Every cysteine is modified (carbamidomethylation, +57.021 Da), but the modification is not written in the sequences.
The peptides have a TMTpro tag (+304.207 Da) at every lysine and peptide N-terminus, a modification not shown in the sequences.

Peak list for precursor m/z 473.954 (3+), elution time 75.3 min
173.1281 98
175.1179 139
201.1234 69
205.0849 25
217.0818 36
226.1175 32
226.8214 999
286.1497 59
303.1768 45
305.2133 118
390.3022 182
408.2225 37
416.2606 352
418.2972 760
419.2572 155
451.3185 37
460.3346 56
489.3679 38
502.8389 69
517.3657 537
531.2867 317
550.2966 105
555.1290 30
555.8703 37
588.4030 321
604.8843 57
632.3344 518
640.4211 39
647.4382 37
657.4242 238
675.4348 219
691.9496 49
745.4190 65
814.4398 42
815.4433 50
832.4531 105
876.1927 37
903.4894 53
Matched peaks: 173.1281 -> internal SL-CO; 175.1179 -> y1; 201.1234 -> internal SL; 217.0818 -> internal TD; 286.1497 -> y2-NH3; 303.1768 -> y2; 305.2133 -> cleaved tag; 390.3022 -> a1; 416.2606 -> y3; 418.2972 -> b1; 489.3679 -> a2; 517.3657 -> b2; 531.2867 -> y4; 588.4030 -> b3; 632.3344 -> y5; 647.4382 -> a4; 657.4242 -> b4-H2O; 675.4348 -> b4; 745.4190 -> y6; 814.4398 -> y7-H2O; 832.4531 -> y7; 903.4894 -> y8
Rank 1: IVASLTDLQR
Confidence: very high, 99%
Lower-ranked matches: none found
Modifications: only the fixed ones
Chemical formula: C56[13C]7H111N15[15N]2O19
Matched intensity: 71%
Bonds covered: 9 of 9
From protein: PilZ domain-containing protein (Bd2880, Q6MJA1)
Protein positions: 211-220
Observed mass: 1418.840 Da
Residues the ladder does not order: none

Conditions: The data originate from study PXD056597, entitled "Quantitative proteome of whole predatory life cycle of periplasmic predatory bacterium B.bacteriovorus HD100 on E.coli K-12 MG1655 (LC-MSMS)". The sample under study is from Bdellovibrio bacteriovorus HD100. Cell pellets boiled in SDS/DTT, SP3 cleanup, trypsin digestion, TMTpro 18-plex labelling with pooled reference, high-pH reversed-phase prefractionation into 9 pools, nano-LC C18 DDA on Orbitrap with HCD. Sample conditions: strain: HD100 and K-12 MG1655; material: cell pellet; genotype: wild type; medium: Ca/HEPES buffer. Proteolytic enzyme: trypsin. Spectra from Orbitrap Fusion Lumos.